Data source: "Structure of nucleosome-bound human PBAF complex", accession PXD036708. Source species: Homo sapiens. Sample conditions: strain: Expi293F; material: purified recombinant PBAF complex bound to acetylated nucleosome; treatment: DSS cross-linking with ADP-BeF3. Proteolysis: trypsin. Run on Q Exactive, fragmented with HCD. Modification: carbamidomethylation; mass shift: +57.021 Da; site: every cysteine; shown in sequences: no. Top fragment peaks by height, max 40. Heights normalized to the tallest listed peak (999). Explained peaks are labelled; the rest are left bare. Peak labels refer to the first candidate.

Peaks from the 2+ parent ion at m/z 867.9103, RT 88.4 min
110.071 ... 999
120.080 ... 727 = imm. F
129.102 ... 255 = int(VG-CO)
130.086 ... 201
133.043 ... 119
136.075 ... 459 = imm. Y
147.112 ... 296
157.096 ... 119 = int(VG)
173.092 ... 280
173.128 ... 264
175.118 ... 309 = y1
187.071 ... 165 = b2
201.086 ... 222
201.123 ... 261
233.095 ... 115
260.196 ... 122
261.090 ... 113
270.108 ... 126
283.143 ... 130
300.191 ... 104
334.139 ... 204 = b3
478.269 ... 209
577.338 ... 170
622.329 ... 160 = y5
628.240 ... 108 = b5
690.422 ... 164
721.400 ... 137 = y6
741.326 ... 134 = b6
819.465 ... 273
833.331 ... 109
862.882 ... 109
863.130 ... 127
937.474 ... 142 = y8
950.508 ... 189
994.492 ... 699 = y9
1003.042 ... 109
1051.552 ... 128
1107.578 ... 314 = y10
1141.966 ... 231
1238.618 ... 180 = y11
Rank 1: GEFYMIGSEVGNYLR, 0.99
Modified residues: none
Matched intensity: 44%
Bond coverage: 9 of 14
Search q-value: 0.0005
Source protein: SWI/SNF-related matrix-associated actin-dependent regulator of chromatin subfamily B member 1 (SMARCB1, Q12824)
Measured neutral mass: 1733.806 Da